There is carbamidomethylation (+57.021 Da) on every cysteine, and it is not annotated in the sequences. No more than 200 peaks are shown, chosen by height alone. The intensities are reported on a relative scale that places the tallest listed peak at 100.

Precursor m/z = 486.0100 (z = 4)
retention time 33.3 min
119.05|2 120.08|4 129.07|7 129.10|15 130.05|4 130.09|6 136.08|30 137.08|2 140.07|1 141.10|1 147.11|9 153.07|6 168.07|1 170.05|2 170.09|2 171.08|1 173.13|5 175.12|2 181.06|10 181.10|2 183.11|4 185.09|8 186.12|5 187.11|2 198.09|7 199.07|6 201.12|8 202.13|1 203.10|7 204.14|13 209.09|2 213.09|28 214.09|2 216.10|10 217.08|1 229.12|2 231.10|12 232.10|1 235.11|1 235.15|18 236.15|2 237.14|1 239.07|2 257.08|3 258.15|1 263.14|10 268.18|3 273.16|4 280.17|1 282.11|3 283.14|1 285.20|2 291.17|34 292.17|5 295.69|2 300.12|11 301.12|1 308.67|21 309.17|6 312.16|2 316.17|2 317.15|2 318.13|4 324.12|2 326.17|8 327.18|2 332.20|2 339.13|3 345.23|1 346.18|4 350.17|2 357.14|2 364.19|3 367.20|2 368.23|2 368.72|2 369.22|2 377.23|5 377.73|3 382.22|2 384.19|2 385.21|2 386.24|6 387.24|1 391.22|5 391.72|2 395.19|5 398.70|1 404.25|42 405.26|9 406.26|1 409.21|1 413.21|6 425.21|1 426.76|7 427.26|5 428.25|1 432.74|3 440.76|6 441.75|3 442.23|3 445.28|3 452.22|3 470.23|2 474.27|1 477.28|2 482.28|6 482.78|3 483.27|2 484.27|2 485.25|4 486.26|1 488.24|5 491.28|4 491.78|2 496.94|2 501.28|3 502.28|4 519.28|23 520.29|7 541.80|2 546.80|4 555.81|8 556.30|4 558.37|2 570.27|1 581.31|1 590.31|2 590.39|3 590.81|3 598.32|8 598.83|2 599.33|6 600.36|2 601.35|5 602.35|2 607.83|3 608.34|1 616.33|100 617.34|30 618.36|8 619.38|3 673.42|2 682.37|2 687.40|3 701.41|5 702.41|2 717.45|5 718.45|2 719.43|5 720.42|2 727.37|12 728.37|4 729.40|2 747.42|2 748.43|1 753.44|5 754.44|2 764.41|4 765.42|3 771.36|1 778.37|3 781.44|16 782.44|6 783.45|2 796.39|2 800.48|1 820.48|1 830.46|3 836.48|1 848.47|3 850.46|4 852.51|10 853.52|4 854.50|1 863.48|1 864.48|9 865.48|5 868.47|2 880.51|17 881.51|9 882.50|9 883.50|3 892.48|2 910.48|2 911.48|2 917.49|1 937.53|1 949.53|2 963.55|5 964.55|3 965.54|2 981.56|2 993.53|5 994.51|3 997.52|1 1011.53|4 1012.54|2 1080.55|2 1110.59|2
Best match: KRFSVYVTESQPDLSGK (prob. 0.99)
Modifications: none
Elemental formula: C86H137N23O28
Calculated mass: 1940.0003 Da
Precursor mass error: +5.4 ppm
Backbone bonds with an ion: 11 of 16
From protein: Translation initiation factor eIF2B subunit alpha (EIF2B1, Q14232)
Protein's organism: Homo sapiens
Peak annotations: y1 +K 147.11, y2 +G 204.14, y3 +S 291.17, y4 +L 404.25, y5 +D 519.28, y6 +P 616.33, y6^2+ 308.67, b2 +KR 285.20, b6 781.44, b6^2+ 391.22, b7 +V 880.51, b7^2+ 440.76, b8 +T 981.56, b8^2+ 491.28, b9 +E 1110.59, b9^2+ 555.81, y1-H2O 129.10, y1-NH3 130.09, y2-H2O 186.12, y2-NH3 187.11, y3-H2O 273.16, y4-H2O 386.24, y6-H2O 598.32, y7-NH3 727.37, y7-NH3^2+ 364.19, b2-NH3 268.18, b4-NH3 502.28, b5-H2O 600.36, b5-NH3 601.35, b6-NH3 764.41, b6-H2O^2+ 382.22, b7-NH3 863.48, b8-H2O 963.55, b8-H2O^2+ 482.28, b9-H2O^2+ 546.80, b10-NH3^2+ 590.81, a6 753.44, a7 852.51, internal VT-CO 173.13, internal VT-H2O 183.11, internal PD-CO 185.09, internal SQ-H2O 198.09, internal ES-H2O 199.07, internal VT 201.12, internal TE-CO 203.10, internal PD 213.09, internal SQ 216.10, internal ES 217.08, internal DL 229.12, internal TE 231.10, internal FS 235.11, internal VY-CO 235.15, internal LSG 258.15, internal VY 263.14, internal TES-H2O 300.12, internal TES 318.13, internal PDL 326.17, internal SVY 350.17, internal PDLS 413.21, internal PDLSG 470.23, imm(F) 120.08, imm(Y) 136.08, imm(Y) isotope 137.08, internal VT isotope 202.13, internal PD isotope 214.09, internal TE isotope 232.10, internal VY-CO isotope 236.15, y3 isotope 292.17, internal TES-H2O isotope 301.12, y6^2+ isotope 309.17, internal PDL isotope 327.18, y4-H2O isotope 387.24, b6^2+ isotope 391.72, y4 isotope 405.26, y4 2nd isotope 406.26, b8-H2O^2+ isotope 482.78, b8^2+ isotope 491.78, y5 isotope 520.29, b9^2+ isotope 556.30, y6-H2O isotope 599.33, y6 isotope 617.34, y7-NH3 isotope 728.37, a6 isotope 754.44, b6-NH3 isotope 765.42, b6 isotope 782.44, b6 2nd isotope 783.45, a7 isotope 853.52, b7 isotope 881.51, b8-H2O isotope 964.55

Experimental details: Sample source (organism): Homo sapiens. Enzymatic digestion was performed using trypsin. Precursors were fragmented using HCD.